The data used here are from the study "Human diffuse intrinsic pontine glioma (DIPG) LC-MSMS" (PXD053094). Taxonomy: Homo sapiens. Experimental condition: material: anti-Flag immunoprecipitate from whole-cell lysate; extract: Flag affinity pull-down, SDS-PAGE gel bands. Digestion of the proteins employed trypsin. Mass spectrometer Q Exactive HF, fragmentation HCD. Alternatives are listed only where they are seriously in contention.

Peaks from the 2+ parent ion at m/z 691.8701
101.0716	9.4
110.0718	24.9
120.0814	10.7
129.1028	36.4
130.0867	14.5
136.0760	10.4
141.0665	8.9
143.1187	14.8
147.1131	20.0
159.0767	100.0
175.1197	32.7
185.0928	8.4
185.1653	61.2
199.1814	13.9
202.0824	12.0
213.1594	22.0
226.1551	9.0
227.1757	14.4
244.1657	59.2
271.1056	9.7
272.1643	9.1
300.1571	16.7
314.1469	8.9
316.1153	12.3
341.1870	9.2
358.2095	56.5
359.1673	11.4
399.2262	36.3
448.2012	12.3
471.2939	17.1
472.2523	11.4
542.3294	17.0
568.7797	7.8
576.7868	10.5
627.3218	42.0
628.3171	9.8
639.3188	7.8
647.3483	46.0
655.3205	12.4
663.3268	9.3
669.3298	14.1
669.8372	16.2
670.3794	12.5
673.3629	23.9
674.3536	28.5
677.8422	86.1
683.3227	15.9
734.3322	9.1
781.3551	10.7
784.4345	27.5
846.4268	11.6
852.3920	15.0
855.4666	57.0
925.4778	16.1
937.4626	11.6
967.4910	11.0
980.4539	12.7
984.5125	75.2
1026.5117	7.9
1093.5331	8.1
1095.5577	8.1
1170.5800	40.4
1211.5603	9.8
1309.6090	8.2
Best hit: VLE(cam)EANQAINPK
Chance of being right: 90%
Modifications: carbamidomethylation on E3; Elemental formula: C59H99N17O21; Monoisotopic mass: 1381.7201 Da; Error: +4.0 ppm; Bonds covered: 10 of 11; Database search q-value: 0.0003; From protein: Probable ATP-dependent RNA helicase DDX17 (DDX17, Q92841); Neutral mass: 1381.726 Da
Annotated peaks:
101.07: imm Q
129.10: y1-H2O+
130.09: y1-NH3+
147.11: y1+
185.17: a2+
213.16: b2+
226.16: y2-H2O+
244.17: y2+
314.15: internal ANQ
341.19: y3-NH3+
358.21: y3+
399.23: b3+
471.29: y4+
542.33: y5+
576.79: y10-H2O++
670.38: y6+
784.43: y7+
855.47: y8+
967.49: y9-NH3+
984.51: y9+
1170.58: y10+